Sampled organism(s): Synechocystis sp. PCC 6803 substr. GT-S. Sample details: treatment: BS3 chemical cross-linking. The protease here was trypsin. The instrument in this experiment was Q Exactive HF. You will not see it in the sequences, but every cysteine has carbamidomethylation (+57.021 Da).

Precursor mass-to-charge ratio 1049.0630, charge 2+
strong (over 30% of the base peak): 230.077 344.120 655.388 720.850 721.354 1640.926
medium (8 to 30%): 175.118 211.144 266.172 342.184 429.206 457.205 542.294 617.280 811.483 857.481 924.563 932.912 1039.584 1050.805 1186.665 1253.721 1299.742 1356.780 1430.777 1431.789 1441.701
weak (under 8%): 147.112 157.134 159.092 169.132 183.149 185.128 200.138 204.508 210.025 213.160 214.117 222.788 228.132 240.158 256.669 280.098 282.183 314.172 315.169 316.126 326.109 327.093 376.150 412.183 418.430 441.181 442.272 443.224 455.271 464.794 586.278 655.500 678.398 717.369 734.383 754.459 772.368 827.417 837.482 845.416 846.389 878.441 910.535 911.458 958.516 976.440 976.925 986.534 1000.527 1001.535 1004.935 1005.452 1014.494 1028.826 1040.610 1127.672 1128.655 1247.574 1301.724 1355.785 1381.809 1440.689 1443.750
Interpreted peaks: 175.118 = y1 +R, 655.388 = y6, 754.459 = y7 +V, 811.483 = y8 +G, 924.563 = y9 +L, 1039.584 = y10 +D, 1186.665 = y11 +F, 1299.742 = y12 +I, 1430.777 = y13 +M, 1640.926 = y15 +PI, 230.077 = b2 +DN, 344.120 = b3 +N, 457.205 = b4 +I, 911.458 = b8, 326.109 = b3-H2O, 327.093 = b3-NH3, 316.126 = a3, 429.206 = a4, 183.149 = internal IP-CO, 200.138 = internal NI-CO, 211.144 = internal IP, 213.160 = internal IV, 228.132 = internal NI, 342.184 = internal PIM, 455.271 = internal IPIM, 717.369 = internal PIMIFD, 1431.789 = y13+i
Proposed sequence: DNNIPIMIFDLGVPGNIVR
Certainty: very strong, 99%
Lower-ranked matches: none
Mods: none | Chemical formula: C94H153N25O27S | Theoretical neutral mass: 2096.1088 Da | Precursor error: +1.2 ppm | Taxon: Synechocystis sp. | Precursor neutral mass: 2096.111 Da | Residues whose order the peaks leave open: D1-N2, P5-I6, P14-V18